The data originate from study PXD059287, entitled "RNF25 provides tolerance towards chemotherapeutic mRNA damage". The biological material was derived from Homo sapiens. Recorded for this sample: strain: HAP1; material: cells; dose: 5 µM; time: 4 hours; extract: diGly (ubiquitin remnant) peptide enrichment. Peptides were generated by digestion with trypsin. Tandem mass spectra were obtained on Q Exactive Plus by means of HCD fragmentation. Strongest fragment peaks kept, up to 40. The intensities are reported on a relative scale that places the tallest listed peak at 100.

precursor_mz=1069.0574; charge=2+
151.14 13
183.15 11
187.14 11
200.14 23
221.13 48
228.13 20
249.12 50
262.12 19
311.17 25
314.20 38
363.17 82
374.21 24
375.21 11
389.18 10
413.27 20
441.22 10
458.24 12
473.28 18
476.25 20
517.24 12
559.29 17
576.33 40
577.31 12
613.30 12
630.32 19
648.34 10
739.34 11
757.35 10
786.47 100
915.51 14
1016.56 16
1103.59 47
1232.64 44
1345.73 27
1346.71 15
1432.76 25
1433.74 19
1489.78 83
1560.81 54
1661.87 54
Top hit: TFNLTAGSLESTEPIYVYK[Label:2H(4)] (almost certain)
Modified residues: a SILAC label on K19
Chemical formula: C98H145[2H]4N21O32
Cleavages seen: 16 of 18
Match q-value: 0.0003
Order taken from the database: T1-F2, P14-I15
Identified fragments:
151.14  y1
314.20  y2
413.27  y3
576.33  y4
786.47  y6
915.51  y7
1016.56  y8
1103.59  y9
1232.64  y10
1345.73  y11
1432.76  y12
1489.78  y13
1560.81  y14
1661.87  y15
249.12  b2
363.17  b3
476.25  b4
648.34  b6
458.24  b4-18
559.29  b5-18
630.32  b6-18
221.13  a2
200.14  internal-NL-28
228.13  internal-NL
262.12  internal-FN
374.21  internal-PIY
473.28  internal-PIYV